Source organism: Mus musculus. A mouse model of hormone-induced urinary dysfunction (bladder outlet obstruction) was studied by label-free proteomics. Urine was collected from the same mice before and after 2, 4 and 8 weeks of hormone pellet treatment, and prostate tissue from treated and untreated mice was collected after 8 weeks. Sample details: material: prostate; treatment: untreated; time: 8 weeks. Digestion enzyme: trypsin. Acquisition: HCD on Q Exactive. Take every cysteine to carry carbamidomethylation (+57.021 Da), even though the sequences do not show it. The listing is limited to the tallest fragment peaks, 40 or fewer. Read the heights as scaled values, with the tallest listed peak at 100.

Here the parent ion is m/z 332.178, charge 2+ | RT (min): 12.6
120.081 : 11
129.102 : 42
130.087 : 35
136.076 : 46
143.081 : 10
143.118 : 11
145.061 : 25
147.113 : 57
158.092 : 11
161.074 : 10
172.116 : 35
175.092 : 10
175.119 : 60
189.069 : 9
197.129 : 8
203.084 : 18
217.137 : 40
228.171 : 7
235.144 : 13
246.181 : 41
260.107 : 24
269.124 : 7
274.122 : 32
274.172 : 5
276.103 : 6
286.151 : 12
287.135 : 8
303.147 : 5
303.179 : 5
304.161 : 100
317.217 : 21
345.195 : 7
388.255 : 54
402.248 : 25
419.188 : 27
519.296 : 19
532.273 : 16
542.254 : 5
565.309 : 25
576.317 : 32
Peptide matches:
* SGMAAVK [very strong, 99%]
Formula: C27H50N8O9S
Share of listed intensity explained: 42%
Bonds covered: 6 of 6
Source protein: DnaJ homolog subfamily C member 10 (Dnajc10, Q9DC23)
Location: 209-215
Order taken from the database: none
Fragment assignments:
- 147.113: y1
- 388.255: y4
- 129.102: y1-H2O
- 246.181: y2
- 130.087: y1-NH3
- 274.122: internal MAA
- 576.317: y6
- 145.061: b2
- 260.107: internal GMA
- 317.217: y3
- 519.296: y5
- 228.171: y2-H2O
- 276.103: b3